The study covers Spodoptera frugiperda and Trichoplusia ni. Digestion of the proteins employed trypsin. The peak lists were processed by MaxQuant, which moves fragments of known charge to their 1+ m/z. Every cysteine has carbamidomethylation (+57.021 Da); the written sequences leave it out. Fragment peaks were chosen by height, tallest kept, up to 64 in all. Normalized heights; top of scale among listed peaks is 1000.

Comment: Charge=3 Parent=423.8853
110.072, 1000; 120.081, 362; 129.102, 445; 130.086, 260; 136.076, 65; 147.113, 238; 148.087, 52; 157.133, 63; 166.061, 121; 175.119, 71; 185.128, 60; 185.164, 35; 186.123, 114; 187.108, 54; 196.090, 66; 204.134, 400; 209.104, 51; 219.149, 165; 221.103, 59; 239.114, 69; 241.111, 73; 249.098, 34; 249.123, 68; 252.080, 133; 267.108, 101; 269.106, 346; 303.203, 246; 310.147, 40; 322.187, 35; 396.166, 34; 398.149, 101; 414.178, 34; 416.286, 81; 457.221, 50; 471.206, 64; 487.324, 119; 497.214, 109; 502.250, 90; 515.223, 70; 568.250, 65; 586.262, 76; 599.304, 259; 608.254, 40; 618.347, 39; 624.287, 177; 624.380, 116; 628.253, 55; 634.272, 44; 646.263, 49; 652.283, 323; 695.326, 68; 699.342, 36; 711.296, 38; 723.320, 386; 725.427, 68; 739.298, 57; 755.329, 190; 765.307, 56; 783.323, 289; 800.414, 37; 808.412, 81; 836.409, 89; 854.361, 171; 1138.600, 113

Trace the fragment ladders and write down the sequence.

Precursor m/z 423.8853 at 3+ works out to 1268.634 Da neutral mass.

Reading the y ions from the C-terminus, with water plus a proton (19.018) as the start:
y1 147.113: +128.095 = K
y2 204.134: +57.021 = G
y3 303.203: +99.069 = V
y4 416.286: +113.083 = L/I
y5 487.324: +71.038 = A
y6 624.380: +137.056 = H
y7 725.427: +101.047 = T
y 1138.600: +413.173 = an unassigned stretch
Subtracting the last y ion from MH+: 131.04 = M

b series from the N-terminal end, starting value H+ (1.007):
b2 269.106: +268.099 = a gap that could be H + M
b3 398.149: +129.043 = E
b5 646.263: +248.114 = a gap that could be F + T
b6 783.323: +137.060 = H
b7 854.361: +71.038 = A

The complement of y 1138.600 lies 137.06 from b 269.106: H
The complement of y 725.427 lies 147.07 from b 398.149: F

For the matched peptide, MHEFTHAIVGK, the calculated mass is 1268.634 Da. Caveat: nothing in these steps tells L from I.

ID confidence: 0.99
Ions assigned:
147.113,y1
204.134,y2
303.203,y3
416.286,y4
487.324,y5
624.380,y6
725.427,y7
1138.600,y10
269.106,b2
398.149,b3
646.263,b5
783.323,b6
854.361,b7
129.102,y1-H2O
130.086,y1-NH3
186.123,y2-H2O
187.108,y2-NH3
628.253,b5-H2O
765.307,b6-H2O
241.111,a2
755.329,a6
157.133,AI-CO internal
185.128,AI internal
209.104,HA internal
221.103,TH-H2O internal
239.114,TH internal
249.098,HE-H2O internal
249.123,FT internal
267.108,HE internal
322.187,HAI internal
396.166,HEF-H2O internal
414.178,HEF internal
457.221,FTHA internal
515.223,HEFT internal
110.072,imm. H
120.081,imm. F